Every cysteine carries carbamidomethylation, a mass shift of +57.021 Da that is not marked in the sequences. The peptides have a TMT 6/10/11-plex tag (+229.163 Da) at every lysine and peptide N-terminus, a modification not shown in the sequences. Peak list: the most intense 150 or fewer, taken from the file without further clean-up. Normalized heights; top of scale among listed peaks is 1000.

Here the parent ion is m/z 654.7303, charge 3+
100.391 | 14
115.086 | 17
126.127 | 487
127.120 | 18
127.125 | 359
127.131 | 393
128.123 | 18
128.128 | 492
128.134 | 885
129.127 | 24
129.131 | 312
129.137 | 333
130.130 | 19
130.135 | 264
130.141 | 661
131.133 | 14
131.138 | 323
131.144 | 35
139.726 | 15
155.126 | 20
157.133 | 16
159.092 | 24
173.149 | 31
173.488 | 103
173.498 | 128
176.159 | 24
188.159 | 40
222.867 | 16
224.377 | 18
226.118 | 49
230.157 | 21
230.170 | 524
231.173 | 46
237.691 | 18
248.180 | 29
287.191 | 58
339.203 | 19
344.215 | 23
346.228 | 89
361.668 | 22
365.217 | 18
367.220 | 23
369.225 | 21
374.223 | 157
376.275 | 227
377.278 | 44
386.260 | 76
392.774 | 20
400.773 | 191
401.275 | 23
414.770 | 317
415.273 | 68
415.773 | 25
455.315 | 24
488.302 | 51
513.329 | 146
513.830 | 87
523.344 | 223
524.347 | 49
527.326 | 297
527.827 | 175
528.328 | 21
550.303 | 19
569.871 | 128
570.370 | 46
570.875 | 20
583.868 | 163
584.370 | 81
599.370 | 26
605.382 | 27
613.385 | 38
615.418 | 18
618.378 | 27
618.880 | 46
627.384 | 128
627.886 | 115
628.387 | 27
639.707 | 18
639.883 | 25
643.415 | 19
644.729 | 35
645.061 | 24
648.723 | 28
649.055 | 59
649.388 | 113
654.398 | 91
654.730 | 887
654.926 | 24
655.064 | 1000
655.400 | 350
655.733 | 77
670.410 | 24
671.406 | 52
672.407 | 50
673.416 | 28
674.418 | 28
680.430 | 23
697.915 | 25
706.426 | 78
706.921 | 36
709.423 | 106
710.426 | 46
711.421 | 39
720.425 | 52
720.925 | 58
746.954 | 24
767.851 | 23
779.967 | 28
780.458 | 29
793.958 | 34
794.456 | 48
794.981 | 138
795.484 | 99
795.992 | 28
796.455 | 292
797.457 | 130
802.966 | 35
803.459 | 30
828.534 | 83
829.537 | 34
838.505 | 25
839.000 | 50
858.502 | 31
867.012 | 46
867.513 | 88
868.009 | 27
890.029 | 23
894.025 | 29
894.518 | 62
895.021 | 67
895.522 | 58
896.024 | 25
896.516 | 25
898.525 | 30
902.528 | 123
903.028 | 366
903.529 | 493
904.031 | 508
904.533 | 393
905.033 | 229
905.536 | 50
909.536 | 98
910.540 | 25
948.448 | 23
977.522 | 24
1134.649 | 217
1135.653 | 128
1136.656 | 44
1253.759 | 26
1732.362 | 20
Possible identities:
- GSPKPQISWFK [very high, 99%]
Modifications: only the fixed ones
Theoretical neutral mass: 1961.1707 Da
Mass error: -0.8 ppm
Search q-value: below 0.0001
Order not shown by the fragments: P3-K4, P5-Q6
Fragment matches:
* 376.275 = y1+ +K
* 523.344 = y2+ +F
* 709.423 = y3+ +W
* 796.455 = y4+ +S
* 909.536 = y5+ +I
* 1134.649 = y7+ +PQ
* 794.981 = y9++ +PK
* 838.505 = y10++ +S
* 287.191 = b1+ +G
* 374.223 = b2+ +S
* 828.534 = b4+ +PK
* 414.770 = b4++
* 527.326 = b6++ +PQ
* 583.868 = b7++ +I
* 1253.759 = b8+ +S
* 627.384 = b8++
* 720.425 = b9++ +W
* 793.958 = b10++ +F
* 618.378 = b8-H2O++
* 711.421 = b9-H2O++
* 346.228 = a2+
* 648.723 = precursor-H2O+++
* 649.055 = precursor-NH3+++
* 654.730 = precursor+++
* 226.118 = int PQ
* 339.203 = int PQI
* 455.315 = int PK
* 680.430 = int PKPQ
* 159.092 = immonium W
* 230.170 = intact tag
* 126.127 = reporter ion
* 127.120 = reporter ion
* 127.125 = reporter ion
* 127.131 = reporter ion
* 128.123 = reporter ion
* 128.128 = reporter ion
* 128.134 = reporter ion
* 129.127 = reporter ion
* 129.131 = reporter ion
* 129.137 = reporter ion
* 130.130 = reporter ion
* 130.135 = reporter ion
* 130.141 = reporter ion
* 131.133 = reporter ion
* 131.138 = reporter ion
* 131.144 = reporter ion
* 231.173 = intact tag isotope
* 377.278 = y1+ isotope
* 415.273 = b4++ isotope
* 415.773 = b4++ 2nd isotope
* 524.347 = y2+ isotope
* 527.827 = b6++ isotope
* 528.328 = b6++ 2nd isotope
* 584.370 = b7++ isotope
* 627.886 = b8++ isotope
* 628.387 = b8++ 2nd isotope
* 649.388 = precursor-NH3+++ isotope
* 655.064 = precursor+++ isotope
* 655.400 = precursor+++ 2nd isotope
* 655.733 = precursor+++ 3rd isotope
* 710.426 = y3+ isotope
* 720.925 = b9++ isotope
* 794.456 = b10++ isotope
* 795.484 = y9++ isotope
* 795.992 = y9++ 2nd isotope
* 797.457 = y4+ isotope
* 829.537 = b4+ isotope
* 839.000 = y10++ isotope
* 910.540 = y5+ isotope
* 1135.653 = y7+ isotope
* 1136.656 = y7+ 2nd isotope

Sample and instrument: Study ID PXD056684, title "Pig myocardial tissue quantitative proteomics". The sample under study is from Sus scrofa domesticus. Conditions of this sample: strain: Large White; material: myocardial tissue. The digesting enzyme was trypsin. MS2 spectra: HCD, acquired on Orbitrap Fusion.